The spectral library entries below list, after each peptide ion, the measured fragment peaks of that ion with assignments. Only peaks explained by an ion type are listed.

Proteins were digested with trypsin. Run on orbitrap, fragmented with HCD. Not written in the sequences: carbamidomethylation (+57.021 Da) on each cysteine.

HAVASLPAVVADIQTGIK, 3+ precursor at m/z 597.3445
110.07 19 Imm-H
129.10 20 y1-H2O
141.10 19 internal PA-CO
147.11 22 y1
159.11 14 y3 2+
169.10 51 internal PA
317.22 15 y3
338.69 59 b7 2+
374.21 17 b8 2+
418.26 39 y4
466.24 14 b5
561.31 40 b6-H2O
579.32 100 b6
747.41 62 b8
774.43 36 y7
845.46 54 y8
846.48 69 b9
944.53 22 y9
Estimated confidence: 99%